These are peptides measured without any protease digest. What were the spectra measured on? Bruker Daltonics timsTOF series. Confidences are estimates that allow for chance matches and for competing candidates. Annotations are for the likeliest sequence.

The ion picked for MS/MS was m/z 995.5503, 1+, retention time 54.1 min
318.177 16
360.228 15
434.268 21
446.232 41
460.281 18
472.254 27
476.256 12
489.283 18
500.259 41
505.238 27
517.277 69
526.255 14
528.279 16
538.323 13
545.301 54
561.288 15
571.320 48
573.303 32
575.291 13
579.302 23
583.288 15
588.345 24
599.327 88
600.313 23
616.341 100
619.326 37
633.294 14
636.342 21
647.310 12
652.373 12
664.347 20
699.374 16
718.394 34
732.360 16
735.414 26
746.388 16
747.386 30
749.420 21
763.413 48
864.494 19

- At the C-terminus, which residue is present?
  Residue: leucine or isoleucine (L/I).

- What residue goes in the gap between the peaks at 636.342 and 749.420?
  They sit 113.078 apart, and that matches leucine or isoleucine (L/I) (residue mass 113.084).

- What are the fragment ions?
  318.177 -> FLG internal, 360.228 -> b3, 528.279 -> b5-17, 545.301 -> b5, 561.288 -> y5-18, 579.302 -> y5, 588.345 -> a6, 599.327 -> b6-17, 616.341 -> b6, 619.326 -> y6-17, 636.342 -> y6, 735.414 -> a7, 746.388 -> b7-17, 749.420 -> y7, 763.413 -> b7, 864.494 -> b8

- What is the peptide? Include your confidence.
  VFLGQAFTI (0.99)

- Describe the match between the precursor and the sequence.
  The m/z calculates to 995.5560, so the error is -5.8 ppm.

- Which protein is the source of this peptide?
  Derlin-2 (DERL2, Q9GZP9), residues 118 to 126.

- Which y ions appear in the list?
  y5, y6 and y7.